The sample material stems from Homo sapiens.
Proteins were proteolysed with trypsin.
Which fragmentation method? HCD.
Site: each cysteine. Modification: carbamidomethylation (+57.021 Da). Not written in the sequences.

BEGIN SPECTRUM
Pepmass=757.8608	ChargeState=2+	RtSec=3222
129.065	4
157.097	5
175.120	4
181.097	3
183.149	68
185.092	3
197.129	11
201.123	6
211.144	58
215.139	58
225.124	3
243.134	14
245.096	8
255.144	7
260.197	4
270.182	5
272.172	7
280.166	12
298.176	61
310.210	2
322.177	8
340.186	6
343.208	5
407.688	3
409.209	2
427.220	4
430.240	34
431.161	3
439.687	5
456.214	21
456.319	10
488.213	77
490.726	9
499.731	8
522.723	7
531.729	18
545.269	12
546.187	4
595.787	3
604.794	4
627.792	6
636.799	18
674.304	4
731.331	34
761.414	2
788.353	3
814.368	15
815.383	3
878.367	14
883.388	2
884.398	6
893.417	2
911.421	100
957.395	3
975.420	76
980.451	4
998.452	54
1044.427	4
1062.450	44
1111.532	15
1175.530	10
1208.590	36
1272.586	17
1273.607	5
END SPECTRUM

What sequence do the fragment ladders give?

The neutral mass calculated from the precursor m/z 757.8608 and charge 2+ is 1513.707 Da.

Reading from the C-terminal end, the y series starts at water plus a proton (19.018):
y1 175.120: +156.102 = R
y2 272.172: +97.052 = P
y3 343.208: +71.036 = A
y4 430.240: +87.032 = S
y5 545.269: +115.029 = D
y6 674.304: +129.035 = E
y7 731.331: +57.027 = G
y8 878.367: +147.036 = M(+15.99)
y9 975.420: +97.053 = P
y10 1062.450: +87.030 = S
y11 1175.530: +113.080 = L/I
y12 1272.586: +97.056 = P
Subtract the last y ion from the whole peptide (MH+): 242.13 = a mass that would fit E + L/I, or K + N

b ions in order from the N-terminus, measured from a proton (1.007):
b2 243.134: +242.127 = a mass that would fit E + L/I, or K + N
b3 340.186: +97.052 = P

Partial sequence: [gap 242.127]PLSPM[Oxidation]GEDSAPR. Each L may be isoleucine.

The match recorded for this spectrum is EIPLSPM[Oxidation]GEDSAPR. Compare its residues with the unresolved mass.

- EI: calculated 242.127, observed 242.127
Peptide mass: 1513.708 Da (calculated).

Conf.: 0.99
Peaks accounted for: 911.421 y9-CH4SO, 488.213 y9++, 975.420 y9, 183.149 internal-IP-CO, 298.176 internal-PLS, 211.144 internal-IP, 215.139 a2, 998.452 y10-CH4SO, 1062.450 y10, 1208.590 y12-CH4SO, 731.331 y7, 430.240 y4, 456.214 y9-CH4SO++, 636.799 y12++, 531.729 y10++, 1272.586 y12, 814.368 y8-CH4SO, 1111.532 y11-CH4SO, 243.134 b2, 878.367 y8, 280.166 internal-PLS-H2O, 545.269 y5, 1175.530 y11, 499.731 y10-CH4SO++, 245.096 internal-PM[Oxidation], 322.177 b3-H2O, 272.172 y2, 522.723 y10-H2O++, 255.144 y2-NH3, 201.123 internal-LS, 627.792 y12-H2O++, 340.186 b3, 343.208 y3, 157.097 internal-SP-CO, 439.687 y8++, 674.304 y6, 175.120 y1, 604.794 y12-CH4SO++, 546.187 internal-PM[Oxidation]GED, 185.092 internal-SP, 407.688 y8-CH4SO++, 225.124 b2-H2O, 431.161 internal-PM[Oxidation]GE